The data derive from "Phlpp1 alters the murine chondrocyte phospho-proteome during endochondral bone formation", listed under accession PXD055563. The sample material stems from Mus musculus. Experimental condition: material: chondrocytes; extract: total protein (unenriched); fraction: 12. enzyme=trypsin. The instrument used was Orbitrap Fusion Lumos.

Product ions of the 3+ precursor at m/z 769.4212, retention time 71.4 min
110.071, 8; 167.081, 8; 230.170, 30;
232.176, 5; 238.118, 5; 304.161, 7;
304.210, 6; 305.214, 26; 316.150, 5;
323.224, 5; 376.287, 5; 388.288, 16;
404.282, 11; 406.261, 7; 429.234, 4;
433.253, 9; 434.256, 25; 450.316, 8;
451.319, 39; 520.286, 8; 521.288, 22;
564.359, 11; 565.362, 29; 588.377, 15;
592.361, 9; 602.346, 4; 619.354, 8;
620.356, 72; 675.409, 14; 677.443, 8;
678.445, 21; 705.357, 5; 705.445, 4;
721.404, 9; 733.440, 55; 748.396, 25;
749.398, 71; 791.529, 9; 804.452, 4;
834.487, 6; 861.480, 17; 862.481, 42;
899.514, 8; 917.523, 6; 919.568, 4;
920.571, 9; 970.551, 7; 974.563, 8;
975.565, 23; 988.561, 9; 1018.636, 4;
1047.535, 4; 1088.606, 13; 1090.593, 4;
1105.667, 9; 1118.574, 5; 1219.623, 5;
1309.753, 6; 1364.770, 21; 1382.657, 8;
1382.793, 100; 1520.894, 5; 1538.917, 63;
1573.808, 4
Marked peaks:
- 451.319: y1
- 588.377: y2
- 675.409: y3
- 804.452: y4
- 1047.535: y6
- 1118.574: y7
- 1219.623: y8
- 1573.808: y12
- 404.282: b1
- 620.356: b3
- 733.440: b4
- 917.523: b6
- 988.561: b7
- 602.346: b3-H2O
- 899.514: b6-H2O
- 970.551: b7-H2O
- 376.287: a1
- 592.361: a3
- 705.445: a4
- 110.071: H immonium
- 305.214: cleaved tag
Best candidate: (tmtpro)-VTDLPSAVTADQESHK(tmtpro) (confident)
Molecular formula: C87[13C]14H166N22[15N]4O34
Share of listed intensity explained: 31%
Cleavages seen: 12 of 15
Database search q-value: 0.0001
Source protein: Protein ELYS (Ahctf1, Q8CJF7)
Location: 1634-1649
Taxon: Mus musculus